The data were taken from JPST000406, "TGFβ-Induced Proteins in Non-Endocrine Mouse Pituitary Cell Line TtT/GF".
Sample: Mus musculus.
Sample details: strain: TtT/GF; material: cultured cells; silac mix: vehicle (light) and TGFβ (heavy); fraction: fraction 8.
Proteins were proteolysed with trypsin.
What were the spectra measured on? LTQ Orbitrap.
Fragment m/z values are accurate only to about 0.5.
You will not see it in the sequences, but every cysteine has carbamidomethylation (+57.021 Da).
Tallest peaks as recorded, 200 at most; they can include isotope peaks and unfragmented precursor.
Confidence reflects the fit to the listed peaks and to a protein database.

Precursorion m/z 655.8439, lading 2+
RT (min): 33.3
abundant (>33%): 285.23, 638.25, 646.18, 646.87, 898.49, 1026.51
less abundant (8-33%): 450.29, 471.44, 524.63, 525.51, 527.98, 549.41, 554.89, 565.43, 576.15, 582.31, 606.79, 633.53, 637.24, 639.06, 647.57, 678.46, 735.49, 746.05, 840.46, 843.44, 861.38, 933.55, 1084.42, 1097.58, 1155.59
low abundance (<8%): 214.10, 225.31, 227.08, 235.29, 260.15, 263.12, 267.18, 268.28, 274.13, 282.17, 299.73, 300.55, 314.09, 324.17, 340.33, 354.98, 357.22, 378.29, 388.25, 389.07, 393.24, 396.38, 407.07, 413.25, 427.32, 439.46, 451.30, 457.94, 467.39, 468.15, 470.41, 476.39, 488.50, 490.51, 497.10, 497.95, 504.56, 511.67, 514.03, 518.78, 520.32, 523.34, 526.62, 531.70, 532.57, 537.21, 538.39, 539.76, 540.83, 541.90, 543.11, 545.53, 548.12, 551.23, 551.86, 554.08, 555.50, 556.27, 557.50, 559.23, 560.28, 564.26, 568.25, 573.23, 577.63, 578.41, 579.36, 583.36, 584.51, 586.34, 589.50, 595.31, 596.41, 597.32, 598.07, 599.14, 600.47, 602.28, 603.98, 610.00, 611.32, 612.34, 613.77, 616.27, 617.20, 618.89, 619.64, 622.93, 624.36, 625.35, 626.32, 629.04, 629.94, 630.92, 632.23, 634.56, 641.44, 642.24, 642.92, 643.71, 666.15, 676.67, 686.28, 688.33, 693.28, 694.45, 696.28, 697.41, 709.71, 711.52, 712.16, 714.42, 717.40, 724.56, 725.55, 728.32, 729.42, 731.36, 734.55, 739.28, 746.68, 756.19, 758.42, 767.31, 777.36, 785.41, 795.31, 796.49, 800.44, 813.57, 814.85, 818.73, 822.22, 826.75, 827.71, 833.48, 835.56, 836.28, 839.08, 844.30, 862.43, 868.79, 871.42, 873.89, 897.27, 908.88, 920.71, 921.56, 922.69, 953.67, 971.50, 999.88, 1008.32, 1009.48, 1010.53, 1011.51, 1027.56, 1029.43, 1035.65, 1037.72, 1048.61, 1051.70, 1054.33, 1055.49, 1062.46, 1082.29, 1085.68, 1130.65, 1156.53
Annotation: 214.10 b2, 282.17 y2, 285.23 b3, 413.25 b4, 450.29 y4, 451.30 y4 13C, 549.41 y10++, 559.23 b5-NH3, 560.28 b5-NH3 13C, 565.43 y5, 576.15 b5, 616.27 b6-NH3, 617.20 b6-NH3 13C, 633.53 b6, 634.56 b6 13C, 646.87 prec-H2O++, 678.46 y6, 729.42 b7-NH3, 735.49 y7, 843.44 b8-H2O, 861.38 b8, 862.43 b8 13C, 898.49 y8, 1011.51 b10-H2O, 1026.51 y9, 1027.56 y9 13C, 1097.58 y10
Top hit: NVAQYGLDPATR[Label:13C(6)] [firm]
PTMs: a heavy SILAC label on R12; Chemical formula: C50[13C]6H89N17O19; Theoretical neutral mass: 1309.6722 Da; Mass error: +0.8 ppm; Bonds covered: 8 of 11; Source protein: [F-actin]-monooxygenase MICAL1 (Mical1, Q8VDP3); Position in protein: 454-465; Neutral mass: 1309.673 Da; Stretches of unproven order: N1-V2, P9-A10, T11-R12